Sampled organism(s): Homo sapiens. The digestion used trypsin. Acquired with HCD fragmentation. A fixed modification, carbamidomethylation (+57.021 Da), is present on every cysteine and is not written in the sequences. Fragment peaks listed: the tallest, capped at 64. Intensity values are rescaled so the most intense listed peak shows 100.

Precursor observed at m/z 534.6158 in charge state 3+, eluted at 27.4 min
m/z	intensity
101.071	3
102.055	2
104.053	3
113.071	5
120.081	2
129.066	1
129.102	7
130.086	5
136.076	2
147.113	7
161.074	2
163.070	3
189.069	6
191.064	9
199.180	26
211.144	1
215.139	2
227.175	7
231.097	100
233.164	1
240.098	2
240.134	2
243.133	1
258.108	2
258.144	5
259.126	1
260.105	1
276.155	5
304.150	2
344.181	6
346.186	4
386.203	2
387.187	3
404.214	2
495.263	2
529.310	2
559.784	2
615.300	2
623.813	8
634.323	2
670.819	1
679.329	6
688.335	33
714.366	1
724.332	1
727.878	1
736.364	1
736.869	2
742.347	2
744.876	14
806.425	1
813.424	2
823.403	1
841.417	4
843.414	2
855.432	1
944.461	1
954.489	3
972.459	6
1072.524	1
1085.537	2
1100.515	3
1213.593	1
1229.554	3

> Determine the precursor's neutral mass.
(m/z − 1.00728) × 3 = 1600.826 Da.

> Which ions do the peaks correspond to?
Imm-Q (101.071) | Imm-E (102.055) | Imm-M (104.053) | y1-H2O (129.102) | y1-NH3 (130.086) | y1 (147.113) | a2 (199.180) | b2 (227.175) | y2-H2O (258.144) | y2-NH3 (259.126) | y2 (276.155) | y3-H2O (386.203) | y3-NH3 (387.187) | y3 (404.214) | y8++ (495.263) | y9++ (559.784) | y10-NH3++ (615.300) | y10++ (623.813) | y5 (634.323) | y11-H2O++ (679.329) | y11++ (688.335) | y12-NH3++ (736.364) | y12-NH3++ isotope (736.869) | y12++ (744.876)

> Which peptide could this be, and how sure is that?
- LLEQERAQVMQEK [secure]

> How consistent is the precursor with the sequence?
A theoretical m/z of 534.6154 puts the error at +0.8 ppm.

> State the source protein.
Coiled-coil domain-containing protein 127 (CCDC127, Q96BQ5), residues 119 to 131.

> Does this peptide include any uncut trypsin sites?
The sequence shows 1: after R6.

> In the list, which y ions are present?
y1, y2, y3, y5, y8, y9, y10, y11 and y12.